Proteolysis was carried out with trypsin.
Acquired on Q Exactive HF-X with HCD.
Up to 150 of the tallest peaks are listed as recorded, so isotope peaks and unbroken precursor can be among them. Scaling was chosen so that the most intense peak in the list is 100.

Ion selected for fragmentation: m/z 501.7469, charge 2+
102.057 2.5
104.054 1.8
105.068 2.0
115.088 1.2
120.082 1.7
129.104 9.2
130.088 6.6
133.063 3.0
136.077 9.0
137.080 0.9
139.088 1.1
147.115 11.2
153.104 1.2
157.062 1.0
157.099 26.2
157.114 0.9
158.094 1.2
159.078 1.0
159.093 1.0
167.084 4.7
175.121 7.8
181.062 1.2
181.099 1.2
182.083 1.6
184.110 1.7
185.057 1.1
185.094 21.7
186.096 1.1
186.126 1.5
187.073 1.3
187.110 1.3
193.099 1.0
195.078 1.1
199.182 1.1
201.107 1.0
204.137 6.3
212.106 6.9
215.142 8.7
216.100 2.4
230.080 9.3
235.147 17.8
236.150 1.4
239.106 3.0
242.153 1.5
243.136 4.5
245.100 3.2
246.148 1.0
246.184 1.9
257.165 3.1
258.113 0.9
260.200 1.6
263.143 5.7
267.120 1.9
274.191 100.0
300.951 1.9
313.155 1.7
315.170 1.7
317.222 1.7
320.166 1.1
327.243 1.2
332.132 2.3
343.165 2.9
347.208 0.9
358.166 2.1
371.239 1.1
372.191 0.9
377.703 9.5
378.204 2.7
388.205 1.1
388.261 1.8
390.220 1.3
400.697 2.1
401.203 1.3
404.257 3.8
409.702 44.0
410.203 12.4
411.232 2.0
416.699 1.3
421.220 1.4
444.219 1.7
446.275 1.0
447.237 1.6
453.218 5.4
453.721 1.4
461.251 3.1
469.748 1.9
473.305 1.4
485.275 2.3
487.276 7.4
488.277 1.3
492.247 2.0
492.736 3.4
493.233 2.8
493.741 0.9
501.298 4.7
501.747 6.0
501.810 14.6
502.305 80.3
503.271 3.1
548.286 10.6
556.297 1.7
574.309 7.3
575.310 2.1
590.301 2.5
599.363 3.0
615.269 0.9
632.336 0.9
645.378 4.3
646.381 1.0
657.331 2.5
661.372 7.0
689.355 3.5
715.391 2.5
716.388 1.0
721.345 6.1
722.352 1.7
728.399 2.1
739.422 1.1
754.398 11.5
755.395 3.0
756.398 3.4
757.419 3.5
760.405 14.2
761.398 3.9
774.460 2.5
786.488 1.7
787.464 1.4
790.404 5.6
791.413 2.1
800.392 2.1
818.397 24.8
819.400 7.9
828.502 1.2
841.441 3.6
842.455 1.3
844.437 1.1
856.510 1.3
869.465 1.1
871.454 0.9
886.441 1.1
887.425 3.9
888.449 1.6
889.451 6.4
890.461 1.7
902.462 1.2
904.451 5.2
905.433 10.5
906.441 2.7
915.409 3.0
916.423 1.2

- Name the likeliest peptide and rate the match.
  PSPM[Oxidation]SPWGK
How sure: 0.99

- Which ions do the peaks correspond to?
  104.05 immonium M | 129.10 y1-H2O | 130.09 y1-NH3 | 147.12 y1 | 157.10 a2 | 159.09 immonium W | 167.08 b2-H2O | 185.09 b2 | 186.10 b2 isotope | 186.13 y2-H2O | 187.11 y2-NH3 | 204.14 y2 | 332.13 int(SPM[Oxidation]) | 377.70 y7-CH4SO++ | 378.20 y7-CH4SO++ isotope | 390.22 y3 | 400.70 y7-H2O++ | 401.20 y7-H2O++ isotope | 409.70 y7++ | 410.20 y7++ isotope | 421.22 y8-CH4SO++ | 444.22 y8-H2O++ | 453.22 y8++ | 453.72 y8++ isotope | 469.75 precursor-CH4SO++ | 487.28 y4 | 488.28 y4 isotope | 492.74 precursor-H2O++ | 493.23 precursor-H2O++ isotope | 501.75 precursor++ | 556.30 y5-H2O | 574.31 y5 | 575.31 y5 isotope | 615.27 int(PM[Oxidation]SPW) | 721.35 y6 | 722.35 y6 isotope | 754.40 y7-CH4SO | 755.40 y7-CH4SO isotope | 800.39 y7-H2O | 818.40 y7 | 819.40 y7 isotope | 887.43 y8-H2O | 905.43 y8 | 906.44 y8 isotope

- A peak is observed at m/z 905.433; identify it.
  m/z 905.433 is assigned as y8, that is, the last 8 residues (SPMSPWGK), charge 1+.

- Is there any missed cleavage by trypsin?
  No missed cleavages.